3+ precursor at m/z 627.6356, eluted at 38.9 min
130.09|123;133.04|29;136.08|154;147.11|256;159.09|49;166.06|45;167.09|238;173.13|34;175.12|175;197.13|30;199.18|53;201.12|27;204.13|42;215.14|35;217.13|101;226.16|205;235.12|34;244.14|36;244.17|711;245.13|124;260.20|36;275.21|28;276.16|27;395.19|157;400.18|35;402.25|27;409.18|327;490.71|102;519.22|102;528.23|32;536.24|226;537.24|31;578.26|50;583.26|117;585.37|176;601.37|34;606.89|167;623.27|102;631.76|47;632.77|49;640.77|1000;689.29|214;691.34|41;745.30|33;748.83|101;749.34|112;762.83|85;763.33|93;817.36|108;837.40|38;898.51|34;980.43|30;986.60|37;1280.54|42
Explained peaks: y(1) +K (147.11), y(2) +P (244.17), y(5) +PFI (601.37), b(4) (536.24), b(5) +S (623.27), b(6) +H[Carbamidomethyl] (817.36), b(6)^2 (409.18), b(7) +Y (980.43), b(7)^2 (490.71), b(8)^2 +G (519.22), b(9)^2 +Q (583.26), b(10) +D (1280.54), b(10)^2 (640.77), b(11)^2 +P (689.29), b(12)^2 +F (762.83), y(1)-NH3 (130.09), y(2)-H2O (226.16), b(6)-H2O^2 (400.18), b(10)-H2O^2 (631.76), int PF-CO (217.13), int PF (245.13), imm(Y) (136.08), b(12)^2+i (763.33)
Putative peptide: RYTDSH[Carbamidomethyl]YGQDPFIPK - 90%
Chemical formula: C85H121N23O26
Calculated mass: 1879.8853 Da
Share of listed intensity explained: 68%
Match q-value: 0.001
Protein's organism: Dreissena polymorpha
Measured neutral mass: 1879.885 Da
Order taken from the database: R1-D4

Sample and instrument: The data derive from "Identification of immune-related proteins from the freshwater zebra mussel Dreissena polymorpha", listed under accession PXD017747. The sample was prepared from Dreissena polymorpha. Proteins were proteolysed with trypsin. Data acquired on Q Exactive HF.